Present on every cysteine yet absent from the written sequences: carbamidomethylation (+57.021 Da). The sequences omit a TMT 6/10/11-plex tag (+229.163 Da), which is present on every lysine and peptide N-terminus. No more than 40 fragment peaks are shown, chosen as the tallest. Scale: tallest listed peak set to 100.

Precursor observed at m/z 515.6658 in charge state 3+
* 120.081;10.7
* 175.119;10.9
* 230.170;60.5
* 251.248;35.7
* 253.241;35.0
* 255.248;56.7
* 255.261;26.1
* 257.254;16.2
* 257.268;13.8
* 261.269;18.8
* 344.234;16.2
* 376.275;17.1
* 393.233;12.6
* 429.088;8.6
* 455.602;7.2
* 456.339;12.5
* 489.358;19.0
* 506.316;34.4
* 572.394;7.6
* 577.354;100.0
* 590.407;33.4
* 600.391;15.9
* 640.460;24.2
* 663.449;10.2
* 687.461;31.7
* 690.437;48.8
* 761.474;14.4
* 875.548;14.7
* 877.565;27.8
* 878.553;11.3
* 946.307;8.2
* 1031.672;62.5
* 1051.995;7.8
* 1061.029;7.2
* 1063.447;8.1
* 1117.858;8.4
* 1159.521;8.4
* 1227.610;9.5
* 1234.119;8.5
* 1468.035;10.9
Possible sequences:
1. YLAIAPPTIK | 0.99
Calculated mass: 1543.9743 Da
Error: +0.8 ppm
Share of listed intensity explained: 44%
Cleavages seen: 9 of 9
Organism: Cyprinodon variegatus
Observed mass: 1543.976 Da
Residues whose order the peaks leave open: none
Assigned peaks:
* 120.081;10.7 <unknown>
* 175.119;10.9 <unknown>
* 230.170;60.5 <cleaved tag>
* 251.248;35.7 <unknown>
* 253.241;35.0 <unknown>
* 255.248;56.7 <unknown>
* 255.261;26.1 <unknown>
* 257.254;16.2 <unknown>
* 257.268;13.8 <unknown>
* 261.269;18.8 <unknown>
* 344.234;16.2 <y4++>
* 376.275;17.1 <y1+>
* 393.233;12.6 <b1+>
* 429.088;8.6 <unknown>
* 455.602;7.2 <unknown>
* 456.339;12.5 <unknown>
* 489.358;19.0 <y2+>
* 506.316;34.4 <b2+>
* 572.394;7.6 <y3-H2O+>
* 577.354;100.0 <b3+>
* 590.407;33.4 <y3+>
* 600.391;15.9 <unknown>
* 640.460;24.2 <unknown>
* 663.449;10.2 <unknown>
* 687.461;31.7 <y4+>
* 690.437;48.8 <b4+>
* 761.474;14.4 <b5+>
* 875.548;14.7 <unknown>
* 877.565;27.8 <unknown>
* 878.553;11.3 <unknown>
* 946.307;8.2 <unknown>
* 1031.672;62.5 <unknown>
* 1051.995;7.8 <unknown>
* 1061.029;7.2 <unknown>
* 1063.447;8.1 <unknown>
* 1117.858;8.4 <unknown>
* 1159.521;8.4 <unknown>
* 1227.610;9.5 <unknown>
* 1234.119;8.5 <unknown>
* 1468.035;10.9 <unknown>

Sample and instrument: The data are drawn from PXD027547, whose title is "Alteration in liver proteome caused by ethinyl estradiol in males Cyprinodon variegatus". The biological material was derived from Cyprinodon variegatus. The sample: run type: fraction series; material: liver; sex: male; TMT mix: 5 ethinyl estradiol 100 ng/L pools and 5 solvent control (DMSO) pools; time: 7 days exposure. The peptides result from digestion with trypsin. Spectrometer: LTQ Orbitrap Elite.